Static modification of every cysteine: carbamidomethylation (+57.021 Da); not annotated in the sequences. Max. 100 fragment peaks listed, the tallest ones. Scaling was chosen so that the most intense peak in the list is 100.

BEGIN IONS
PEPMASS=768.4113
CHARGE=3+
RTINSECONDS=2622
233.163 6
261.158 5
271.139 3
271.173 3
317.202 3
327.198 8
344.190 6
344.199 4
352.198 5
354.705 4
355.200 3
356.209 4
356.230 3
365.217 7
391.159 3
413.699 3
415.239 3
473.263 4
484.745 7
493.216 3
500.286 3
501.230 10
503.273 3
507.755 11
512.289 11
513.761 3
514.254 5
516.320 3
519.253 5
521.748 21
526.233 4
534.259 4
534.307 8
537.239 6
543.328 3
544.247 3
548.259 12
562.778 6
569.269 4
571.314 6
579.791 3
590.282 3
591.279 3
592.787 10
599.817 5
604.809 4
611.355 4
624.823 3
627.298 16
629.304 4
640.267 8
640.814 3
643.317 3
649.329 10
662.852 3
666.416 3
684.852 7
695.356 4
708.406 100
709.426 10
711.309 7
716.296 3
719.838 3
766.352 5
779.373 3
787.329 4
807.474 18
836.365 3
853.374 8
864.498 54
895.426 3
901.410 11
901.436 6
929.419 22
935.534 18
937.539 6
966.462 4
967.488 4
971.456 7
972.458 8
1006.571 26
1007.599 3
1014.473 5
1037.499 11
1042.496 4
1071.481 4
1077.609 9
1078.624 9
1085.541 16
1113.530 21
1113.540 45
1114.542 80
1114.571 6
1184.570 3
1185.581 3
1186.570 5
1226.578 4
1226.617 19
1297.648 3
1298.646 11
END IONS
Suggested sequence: IFSTQDHAAAAIAAAGVPVFAFK
Confidence: near certain, 99%
Calculated mass: 2302.2110 Da
Error: +0.5 ppm
Bonds covered: 13 of 22
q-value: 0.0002
Peak annotations:
- 233.16: a2
- 261.16: b2
- 271.14: AAAG internal
- 344.20: PVF internal
- 354.71: y6 2+
- 365.22: y3
- 512.29: y4
- 521.75: b10 2+
- 548.26: b11-H2O 2+
- 604.81: b12-H2O 2+
- 611.36: y5
- 640.81: b13-NH3 2+
- 649.33: b13 2+
- 684.85: b14 2+
- 708.41: y6
- 807.47: y7
- 864.50: y8
- 935.53: y9
- 971.46: b9
- 1006.57: y10
- 1042.50: b10
- 1077.61: y11
- 1085.54: a11
- 1113.53: b11
- 1226.62: b12
- 1297.65: b13

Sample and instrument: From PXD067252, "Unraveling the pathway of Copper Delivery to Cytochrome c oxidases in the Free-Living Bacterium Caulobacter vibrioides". Derived from Caulobacter vibrioides NA1000. The sample: strain: NA1000; material: whole cells. The protease here was trypsin. For these measurements the instrument was timsTOF Pro.